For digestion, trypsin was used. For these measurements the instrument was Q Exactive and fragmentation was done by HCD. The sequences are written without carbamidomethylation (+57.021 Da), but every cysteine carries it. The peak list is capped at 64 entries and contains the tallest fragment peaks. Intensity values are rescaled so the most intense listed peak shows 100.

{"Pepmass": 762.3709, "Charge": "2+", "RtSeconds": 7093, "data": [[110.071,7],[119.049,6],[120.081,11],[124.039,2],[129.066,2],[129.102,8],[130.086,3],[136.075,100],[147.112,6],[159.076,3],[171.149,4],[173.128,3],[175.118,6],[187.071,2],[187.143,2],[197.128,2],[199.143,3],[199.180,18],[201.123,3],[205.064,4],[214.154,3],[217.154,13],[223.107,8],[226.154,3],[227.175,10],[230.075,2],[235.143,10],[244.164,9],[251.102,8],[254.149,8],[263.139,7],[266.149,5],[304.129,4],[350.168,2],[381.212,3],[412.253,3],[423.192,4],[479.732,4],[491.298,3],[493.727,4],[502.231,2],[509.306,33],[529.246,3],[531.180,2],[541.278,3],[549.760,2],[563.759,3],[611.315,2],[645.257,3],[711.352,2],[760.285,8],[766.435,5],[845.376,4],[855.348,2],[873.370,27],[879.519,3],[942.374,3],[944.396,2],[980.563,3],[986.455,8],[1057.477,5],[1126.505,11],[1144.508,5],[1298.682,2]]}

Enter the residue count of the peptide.
Its length is 14 residues.

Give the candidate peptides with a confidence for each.
ATGHYDDILASYVV
Certainty: 99%

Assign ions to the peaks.
immonium H = 110.071, immonium Y = 136.075, internal TG = 159.076, y(2)-H2O = 199.143, y(2) = 217.154, internal SY-CO = 223.107, internal YV-CO = 235.143, internal SY = 251.102, internal YV = 263.139, internal SYV = 350.168, b(9)(2+) = 493.727, b(10)(2+) = 529.246, internal HYDD = 531.180, b(11)-H2O(2+) = 563.759, b(6) = 645.257, b(7) = 760.285, a(8) = 845.376, b(8)-H2O = 855.348, b(8) = 873.370, b(9) = 986.455, b(10) = 1057.477, b(11)-H2O = 1126.505, b(11) = 1144.508
Another precursor seems to contribute: LIGNFTLSGIPPAPK (2+, m/z 762.94): y(1) = 147.112, b(2) = 227.175, y(2) = 244.164, y(4) = 412.253, y(5) = 509.306, y(8) = 766.435, y(9) = 879.519, y(10) = 980.563